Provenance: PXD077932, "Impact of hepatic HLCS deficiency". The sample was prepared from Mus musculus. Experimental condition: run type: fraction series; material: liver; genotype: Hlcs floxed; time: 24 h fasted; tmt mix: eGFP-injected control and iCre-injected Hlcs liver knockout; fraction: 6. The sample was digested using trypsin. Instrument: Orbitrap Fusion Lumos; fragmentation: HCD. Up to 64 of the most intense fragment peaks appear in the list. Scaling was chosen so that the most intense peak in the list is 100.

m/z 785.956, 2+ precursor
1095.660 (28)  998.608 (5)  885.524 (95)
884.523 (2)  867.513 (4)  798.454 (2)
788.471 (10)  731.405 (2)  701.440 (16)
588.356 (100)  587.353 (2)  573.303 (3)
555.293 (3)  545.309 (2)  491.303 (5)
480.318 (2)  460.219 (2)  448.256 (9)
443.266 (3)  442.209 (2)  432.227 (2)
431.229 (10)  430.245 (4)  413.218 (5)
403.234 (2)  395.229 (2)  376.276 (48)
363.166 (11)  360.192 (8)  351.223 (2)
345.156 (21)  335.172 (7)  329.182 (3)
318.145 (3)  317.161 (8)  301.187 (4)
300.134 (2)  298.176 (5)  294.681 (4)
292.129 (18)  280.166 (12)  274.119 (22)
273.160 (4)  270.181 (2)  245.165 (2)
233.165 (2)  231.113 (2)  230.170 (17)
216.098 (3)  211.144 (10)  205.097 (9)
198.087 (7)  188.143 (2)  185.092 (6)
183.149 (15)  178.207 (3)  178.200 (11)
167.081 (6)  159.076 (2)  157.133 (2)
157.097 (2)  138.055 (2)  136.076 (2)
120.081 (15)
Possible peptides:
  FGSAIPIPSLPDK[TMT6plex], 99%
Mods: a TMT 6/10/11-plex tag on K13
Elemental formula: C71[13C]4H120N15[15N]O20
Monoisotopic mass: 1569.8969 Da
Explained intensity: 83%
Bonds covered: 11 of 12
Peak annotations: 588.36 (y3); 885.52 (y6); 376.28 (y1); 1095.66 (y8); 274.12 (b3-H2O); 345.16 (b4-H2O); 292.13 (b3); 230.17 (cleaved tag); 701.44 (y4); 183.15 (internal IP-CO); 120.08 (imm. F); 280.17 (internal IPS-H2O); 363.17 (b4); 788.47 (y5); 211.14 (internal IP); 205.10 (b2); 335.17 (a4); 198.09 (internal GSA-H2O); 185.09 (internal PS); 167.08 (internal PS-H2O); 998.61 (y7); 298.18 (internal IPS); 491.30 (y2); 867.51 (y6-H2O); 329.18 (internal GSAI); 555.29 (b6-H2O); 443.27 (y6++); 216.10 (internal GSA); 573.30 (b6); 395.23 (internal PIPS); 157.10 (internal PS-CO); 545.31 (a6); 159.08 (internal SA)